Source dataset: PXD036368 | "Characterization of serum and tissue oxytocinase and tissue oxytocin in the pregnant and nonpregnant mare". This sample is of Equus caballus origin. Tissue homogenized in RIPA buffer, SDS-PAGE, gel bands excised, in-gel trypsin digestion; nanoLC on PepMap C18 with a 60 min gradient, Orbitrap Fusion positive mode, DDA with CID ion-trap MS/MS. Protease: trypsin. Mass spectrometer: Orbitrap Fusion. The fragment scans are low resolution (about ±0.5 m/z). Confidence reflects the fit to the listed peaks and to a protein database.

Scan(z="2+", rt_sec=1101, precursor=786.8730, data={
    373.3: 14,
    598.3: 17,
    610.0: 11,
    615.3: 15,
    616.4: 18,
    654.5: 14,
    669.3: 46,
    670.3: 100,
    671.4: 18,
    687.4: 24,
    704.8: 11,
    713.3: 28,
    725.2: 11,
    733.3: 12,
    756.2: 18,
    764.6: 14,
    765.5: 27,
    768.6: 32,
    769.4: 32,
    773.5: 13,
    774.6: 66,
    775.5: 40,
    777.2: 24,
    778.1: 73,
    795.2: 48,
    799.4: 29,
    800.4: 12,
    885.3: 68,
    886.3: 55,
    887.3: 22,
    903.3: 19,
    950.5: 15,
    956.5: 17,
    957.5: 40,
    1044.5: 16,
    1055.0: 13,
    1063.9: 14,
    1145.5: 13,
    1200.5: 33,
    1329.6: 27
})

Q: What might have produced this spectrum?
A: [Acetyl]-ATAAATSASEPEAEPK (99%)

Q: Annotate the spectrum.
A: 373.3 -> y3, 670.3 -> y6, 799.4 -> y7, 957.5 -> y9, 1044.5 -> y10, 1145.5 -> y11, 616.4 -> b7, 687.4 -> b8, 903.3 -> b10, 1200.5 -> b13, 1329.6 -> b14, 598.3 -> b7-H2O, 669.3 -> b8-H2O, 756.2 -> b9-H2O, 885.3 -> b10-H2O, 778.1 -> prec-H2O(2+), 671.4 -> y6 M+1, 800.4 -> y7 M+1

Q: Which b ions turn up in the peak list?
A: b7, b8, b10, b13 and b14.

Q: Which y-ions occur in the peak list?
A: y3, y6, y7, y9, y10 and y11.